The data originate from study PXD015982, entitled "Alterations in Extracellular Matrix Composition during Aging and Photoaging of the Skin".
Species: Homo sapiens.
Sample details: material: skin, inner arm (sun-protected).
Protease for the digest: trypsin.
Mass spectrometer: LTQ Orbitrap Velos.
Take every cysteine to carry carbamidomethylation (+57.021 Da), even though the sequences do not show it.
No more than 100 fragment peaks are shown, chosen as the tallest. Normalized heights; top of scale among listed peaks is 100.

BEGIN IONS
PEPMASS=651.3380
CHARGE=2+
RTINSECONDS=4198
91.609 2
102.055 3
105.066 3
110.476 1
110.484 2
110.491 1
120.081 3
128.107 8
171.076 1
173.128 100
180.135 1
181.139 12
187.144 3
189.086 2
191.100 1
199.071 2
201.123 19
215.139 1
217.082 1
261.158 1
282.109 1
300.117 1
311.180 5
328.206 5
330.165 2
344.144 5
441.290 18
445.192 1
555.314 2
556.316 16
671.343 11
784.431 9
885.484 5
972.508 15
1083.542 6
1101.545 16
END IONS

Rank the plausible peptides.
- SIESTLDDLFR(+6.02) [0.99]

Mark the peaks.
imm E at 102.055; imm F at 120.081; int. ST-18 at 171.076; a2 at 173.128; y1 at 181.139; int. TL-28 at 187.144; int. ST at 189.086; int. ES-18 at 199.071; b2 at 201.123; int. TL at 215.139; int. ES at 217.082; int. LF at 261.158; y2-17 at 311.180; y2 at 328.206; b3 at 330.165; int. LDD at 344.144; y3 at 441.290; int. TLDD at 445.192; y4 at 556.316; y5 at 671.343; y6 at 784.431; y7 at 885.484; y8 at 972.508; y9-18 at 1083.542; y9 at 1101.545

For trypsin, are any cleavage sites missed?
No, none.

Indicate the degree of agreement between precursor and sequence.
m/z calculated: 651.3376. Resulting error: +0.6 ppm.

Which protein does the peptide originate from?
Agrin (AGRN, O00468), residues 1168 to 1178.